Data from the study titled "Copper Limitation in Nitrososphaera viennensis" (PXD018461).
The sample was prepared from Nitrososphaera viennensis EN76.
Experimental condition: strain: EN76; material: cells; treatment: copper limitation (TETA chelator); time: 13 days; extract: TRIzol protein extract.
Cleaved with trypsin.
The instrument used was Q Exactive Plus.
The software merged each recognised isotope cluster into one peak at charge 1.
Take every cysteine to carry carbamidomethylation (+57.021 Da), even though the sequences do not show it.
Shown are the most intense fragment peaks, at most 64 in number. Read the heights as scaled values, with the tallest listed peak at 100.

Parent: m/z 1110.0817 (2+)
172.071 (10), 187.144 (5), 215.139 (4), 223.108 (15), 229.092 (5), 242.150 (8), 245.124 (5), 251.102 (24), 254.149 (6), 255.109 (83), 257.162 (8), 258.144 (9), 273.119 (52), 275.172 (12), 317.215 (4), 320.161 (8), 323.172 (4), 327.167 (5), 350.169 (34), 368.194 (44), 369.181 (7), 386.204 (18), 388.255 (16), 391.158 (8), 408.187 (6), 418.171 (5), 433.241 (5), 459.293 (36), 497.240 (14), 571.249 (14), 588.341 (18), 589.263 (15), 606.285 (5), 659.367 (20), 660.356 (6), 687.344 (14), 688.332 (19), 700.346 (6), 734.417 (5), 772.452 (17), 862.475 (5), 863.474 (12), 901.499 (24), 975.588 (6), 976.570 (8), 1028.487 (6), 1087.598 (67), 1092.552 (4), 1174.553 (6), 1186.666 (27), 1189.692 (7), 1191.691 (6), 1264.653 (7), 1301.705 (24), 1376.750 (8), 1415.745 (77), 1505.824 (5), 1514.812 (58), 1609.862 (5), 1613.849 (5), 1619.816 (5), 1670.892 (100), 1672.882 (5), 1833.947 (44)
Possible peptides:
  NGTLYGVVNDVSVELAEAIQK, probability 99%
PTMs: none; Elemental formula: C97H159N25O34; Theoretical neutral mass: 2218.1481 Da; Precursor mass error: +0.3 ppm; Protein's organism: Nitrososphaera viennensis; Observed mass: 2218.149 Da
Labelled peaks:
275.17	y2
388.26	y3
459.29	y4
588.34	y5
659.37	y6
772.45	y7
901.50	y8
1087.60	y10
1186.67	y11
1301.71	y12
1415.75	y13
1514.81	y14
1613.85	y15
1670.89	y16
1833.95	y17
172.07	b2
273.12	b3
386.20	b4
606.29	b6
257.16	y2-H2O
258.14	y2-NH3
255.11	b3-H2O
368.19	b4-H2O
369.18	b4-NH3
589.26	b6-NH3
687.34	b7-H2O
688.33	b7-NH3
245.12	a3
187.14	int. TL-CO
215.14	int. TL
242.15	int. IQ
320.16	int. YGV
433.24	int. LYGV